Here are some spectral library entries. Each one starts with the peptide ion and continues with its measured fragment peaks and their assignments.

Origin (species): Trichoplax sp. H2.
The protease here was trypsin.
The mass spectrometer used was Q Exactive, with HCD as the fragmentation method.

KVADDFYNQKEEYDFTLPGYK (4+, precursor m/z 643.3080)
178.064 3
183.149 9
186.124 12
187.144 30 TL-28 internal
197.128 2 TL-18 internal
199.108 3 b4-17^2+
199.181 6
201.123 3
215.139 22 TL internal
228.134 3
228.170 2 b2
232.629 12 y4^2+
235.107 8
240.133 2
243.134 5
249.159 2
272.171 19
279.097 3 YD internal
299.207 2 b3
307.143 10
310.175 10 y2
318.145 12 PGY internal
336.155 5
337.152 3
342.129 2
367.197 11 y3
378.180 6
413.230 5 y7^2+
414.234 6 b4
446.239 7 y4-18
464.250 100 y4
509.217 8
529.262 11 b5
577.335 18 y5
613.366 8
665.278 5
669.816 3 b11^2+
676.329 17 b6
678.382 30 y6
698.322 2
712.438 6
713.423 8
716.327 9
734.354 5
734.841 6
801.319 2
811.401 6 a7
825.445 8 y7
826.427 8
829.415 8
839.392 8 b7
857.360 3
858.353 14
858.514 2
864.880 2 b14-17^2+
873.384 15 b14^2+
940.465 6
953.434 3 b8
957.518 6
987.385 10
988.418 3
1070.602 8
1081.499 3 b9
1100.463 3
Match probability: 99%

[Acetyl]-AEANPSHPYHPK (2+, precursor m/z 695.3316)
96.759 26
102.055 25 imm(E)
110.071 50 imm(H)
114.055 73 b1
129.102 28 y1-18
147.112 10 y1
183.077 6
186.626 4
192.487 4
206.978 4
220.338 4
226.155 19 y2-18
235.118 5 HP internal
243.097 95 b2
244.165 100 y2
297.118 8 EAN-18 internal
314.133 57 b3
315.130 7 EAN internal
318.227 5
381.227 9 y3
389.700 6 y6^2+
398.181 20 HPY internal
428.180 5 b4
472.740 7 y8-18^2+
481.744 29 y8^2+
482.252 8
582.269 5 PSHPY internal
641.338 53 y5
650.954 5
663.813 7
719.320 10 PSHPYH internal
749.324 6 b7
778.386 5 y6
962.482 70 y8
963.471 18
1076.533 10 y9
1129.461 6 b10-17
1146.480 27 b10
Match probability: 99%

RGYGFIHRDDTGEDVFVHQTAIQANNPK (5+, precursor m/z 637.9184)
226.154 10 y2-18
228.133 15
230.076 23
244.164 48 y2
266.124 11 HQ internal
306.159 15
327.170 23
358.207 13 y3
406.529 15 b10^3+
434.211 12 b4
459.223 13 b12^3+
472.248 25 y4
492.901 10
502.232 24 b13^3+
533.289 20
539.273 18
540.575 58 b14^3+
543.286 100 y5
551.775 10 b9^2+
552.279 10 b9^2+ iso1
579.273 12
581.280 22 b5
588.806 19
609.290 35 b10^2+
611.319 19 y11^2+
646.377 13
653.329 12
654.318 57 y6-17
671.343 87 y6
688.325 24 b12^2+
694.370 16 b6
697.338 20
701.328 20 b18^3+
707.003 10
734.386 18 y13^2+
744.017 33 b19^3+
752.849 23 b13^2+
763.029 16
766.349 9
771.695 52
777.698 43 b20^3+
784.153 12
784.431 34 y7
784.962 20
785.453 20
786.702 17
793.450 17
795.374 47
801.375 39 b21^3+
810.358 95 b14^2+
841.426 10 y15^2+
855.463 11 y8
856.451 9
859.892 22 b15^2+
878.429 9
931.220 16
933.424 19 b16^2+
956.510 16 y9
965.475 16
982.960 31 b17^2+
998.620 11
999.624 24
1051.494 14 b18^2+
1084.566 10 y10
Match probability: 99%

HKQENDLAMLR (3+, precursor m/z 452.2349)
70.029 6
70.066 18
72.078 2
72.081 35
74.061 7
84.045 12 imm(E-18)
84.081 20 imm(K-17)
86.097 100 imm(L/I)
87.056 3 imm(N)
88.040 7 imm(D)
96.755 2
101.071 8 imm(Q)
102.055 4 imm(E)
104.053 2 imm(M)
110.071 26 imm(H)
120.081 5
127.086 2
129.066 3
129.102 34
130.086 3
136.076 14
141.102 3
147.112 7
157.097 2
157.133 4 LA-28 internal
158.092 6 y1-17
159.076 2
169.132 2
173.128 2
175.119 17 y1
185.129 2 LA internal
186.087 2
187.143 2
197.128 2
198.087 2
199.180 4
200.140 2
201.122 5
226.081 1
242.149 5
244.164 2
245.129 1 ML internal
266.161 2 b2
271.175 6 y2-17
272.173 2
279.126 2
288.202 5 y2
310.175 2
319.158 1 b5^2+
359.150 2
368.155 6 b6-17^2+
376.669 6 b6^2+
410.699 6
417.219 2
419.247 9 y3
420.244 2
446.227 1 precursor-18^3+
490.279 31 y4
518.270 1
519.271 2
548.276 10
571.321 1
603.364 2 y5
661.359 5
Match probability: 99%

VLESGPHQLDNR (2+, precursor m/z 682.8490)
96.758 6
101.071 7 imm(Q)
102.055 2 imm(E)
104.053 3
110.071 2 imm(H)
129.102 6
133.060 5
158.100 2
172.107 2
175.118 12 y1
182.092 2
185.165 64 a2
203.121 23
207.124 2 PH-28 internal
213.159 37 b2
226.118 1
227.065 3
231.115 6
235.118 2 PH internal
243.133 5 LE internal
244.092 7
272.135 9 y2-17
289.161 100 y2
315.032 2
342.201 5 b3
359.174 2
386.994 1
391.697 3 y6^2+
404.187 8 y3
426.195 6
440.224 7 y7^2+
468.733 8 y8^2+
474.199 2
503.243 2 y9-18^2+
512.251 37 y9^2+
517.275 12 y4
559.249 2
567.767 16 y10-18^2+
576.772 19 y10^2+
583.298 2 b6
608.299 2
633.315 14 y11^2+
645.332 12 y5
673.836 3 precursor-18^2+
674.339 6 precursor-17^2+
720.362 6 b7
740.402 3
777.334 3
782.393 2 y6
848.418 7 b8
864.387 3
879.439 18 y7
890.413 2
926.450 2
936.467 17 y8
961.510 3 b9
977.467 2
1005.450 3
1006.466 2 y9-17
1023.493 20 y9
1076.535 20 b10
1116.472 3
1134.512 2 y10-18
1152.535 14 y10
Match probability: 99%